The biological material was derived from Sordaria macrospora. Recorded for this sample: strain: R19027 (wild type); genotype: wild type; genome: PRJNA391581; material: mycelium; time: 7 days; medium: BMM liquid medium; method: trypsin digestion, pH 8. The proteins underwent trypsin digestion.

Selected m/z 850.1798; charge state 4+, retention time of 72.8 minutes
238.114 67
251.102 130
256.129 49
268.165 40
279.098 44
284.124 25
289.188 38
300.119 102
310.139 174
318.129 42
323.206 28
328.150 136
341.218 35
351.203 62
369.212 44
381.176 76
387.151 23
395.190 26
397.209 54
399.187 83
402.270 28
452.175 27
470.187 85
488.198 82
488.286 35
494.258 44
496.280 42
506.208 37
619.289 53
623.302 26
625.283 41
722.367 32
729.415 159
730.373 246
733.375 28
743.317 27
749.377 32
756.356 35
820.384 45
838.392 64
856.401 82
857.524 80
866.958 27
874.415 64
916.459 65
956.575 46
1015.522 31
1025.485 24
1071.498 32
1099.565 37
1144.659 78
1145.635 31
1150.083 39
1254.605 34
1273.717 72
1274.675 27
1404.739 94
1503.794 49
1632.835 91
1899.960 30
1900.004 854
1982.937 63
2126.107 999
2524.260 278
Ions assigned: 289.19 y3+ +AAK | 402.27 y4+ +I | 729.42 y7+ +PTE | 956.58 y9+ +VK | 1144.66 y11+ +ST | 1273.72 y12+ +E | 1404.74 y13+ +M | 1503.79 y14+ +V | 1632.84 y15+ +E | 1900.00 y18+ +PAV | 2126.11 y20+ +PE | 2524.26 y24+ | 318.13 b3+ +STE | 506.21 b5+ +ST | 874.42 b9+ | 300.12 b3-H2O+ | 387.15 b4-H2O+ | 488.20 b5-H2O+ | 743.32 b8-H2O+ | 856.40 b9-H2O+ | 256.13 internal PAS | 268.17 internal PAV | 310.14 internal PET-H2O | 328.15 internal PET | 369.21 internal PASI | 395.19 internal APEP | 397.21 internal EPAV | 399.19 internal PETA | 494.26 internal PEPAV | 496.28 internal PAVEV | 623.30 internal PEPAVE | 625.28 internal PETAPE
Candidate: STESTPASIPETAPEPAVEVMESTVKPTEIAAK
Certainty: probable, 90%
Cleavages seen: 14 of 32
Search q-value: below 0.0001
Source protein: Uncharacterized protein (SMACR_03978, A0A8S9A0S3)
Taxon: Sordaria macrospora
Measured neutral mass: 3396.690 Da